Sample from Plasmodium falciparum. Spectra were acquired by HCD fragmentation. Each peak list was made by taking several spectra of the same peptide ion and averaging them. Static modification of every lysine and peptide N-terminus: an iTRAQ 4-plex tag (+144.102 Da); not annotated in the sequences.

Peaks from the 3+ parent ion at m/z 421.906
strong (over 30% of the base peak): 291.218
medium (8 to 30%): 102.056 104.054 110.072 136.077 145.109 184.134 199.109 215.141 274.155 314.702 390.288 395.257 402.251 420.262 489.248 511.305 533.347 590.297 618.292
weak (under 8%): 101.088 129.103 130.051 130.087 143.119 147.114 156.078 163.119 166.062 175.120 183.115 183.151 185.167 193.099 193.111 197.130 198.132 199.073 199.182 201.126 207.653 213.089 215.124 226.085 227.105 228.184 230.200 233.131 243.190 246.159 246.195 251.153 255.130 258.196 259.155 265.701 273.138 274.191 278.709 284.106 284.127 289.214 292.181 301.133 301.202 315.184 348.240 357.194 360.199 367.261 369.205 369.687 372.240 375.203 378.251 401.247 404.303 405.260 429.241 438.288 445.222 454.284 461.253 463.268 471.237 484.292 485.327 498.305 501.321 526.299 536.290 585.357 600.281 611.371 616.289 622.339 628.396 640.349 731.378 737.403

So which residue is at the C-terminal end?
Lysine, symbol K.

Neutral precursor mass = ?
Neutral mass = 3 × (m/z − 1.00728) = 1262.696 Da.

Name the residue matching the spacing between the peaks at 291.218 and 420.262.
The step is 129.044; glutamate (E) has residue mass 129.043 and matches it.

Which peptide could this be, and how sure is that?
  ETNELLEK 99%

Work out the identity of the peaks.
mz,ion
291.22,y1
420.26,y2
533.35,y3
274.16,b1
375.20,b2
489.25,b3
618.29,b4
731.38,b5
274.19,y1-NH3
402.25,y2-H2O
357.19,b2-H2O
471.24,b3-H2O
600.28,b4-H2O
246.16,a1
461.25,a3
590.30,a4
102.06,immonium E
145.11,intact tag

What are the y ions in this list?
y1, y2 and y3.